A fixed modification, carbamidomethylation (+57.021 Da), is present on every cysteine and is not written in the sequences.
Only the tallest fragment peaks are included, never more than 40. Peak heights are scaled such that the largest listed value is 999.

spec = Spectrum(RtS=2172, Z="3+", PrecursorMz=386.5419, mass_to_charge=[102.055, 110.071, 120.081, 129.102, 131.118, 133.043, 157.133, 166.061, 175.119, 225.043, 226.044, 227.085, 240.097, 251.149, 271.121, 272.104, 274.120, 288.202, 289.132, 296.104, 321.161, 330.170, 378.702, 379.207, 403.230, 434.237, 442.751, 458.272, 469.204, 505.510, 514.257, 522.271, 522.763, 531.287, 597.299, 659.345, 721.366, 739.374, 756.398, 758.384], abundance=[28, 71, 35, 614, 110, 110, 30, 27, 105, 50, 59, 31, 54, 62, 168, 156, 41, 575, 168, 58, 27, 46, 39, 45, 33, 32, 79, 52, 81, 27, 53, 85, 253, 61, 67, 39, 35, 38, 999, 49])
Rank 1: LCKPQQDIR 0.99
Calculated monoisotopic mass: 1156.6023 Da | Matched intensity: 58% | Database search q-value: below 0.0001 | Precursor neutral mass: 1156.604 Da | Order taken from the database: none
Interpreted peaks:
133.04  imm C(cam)
175.12  y(1)
274.12  b(2)
288.20  y(2)
289.13  int CK
378.70  y(6)^2+
403.23  y(3)
434.24  y(7)-NH3^2+
442.75  y(7)^2+
469.20  int PQQD
514.26  y(4)-NH3
522.76  y(8)^2+
531.29  y(4)
659.35  y(5)
739.37  y(6)-NH3
756.40  y(6)

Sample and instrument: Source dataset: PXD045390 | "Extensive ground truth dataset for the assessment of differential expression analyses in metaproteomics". enzyme=trypsin. Acquired on Orbitrap Exploris 480 with HCD.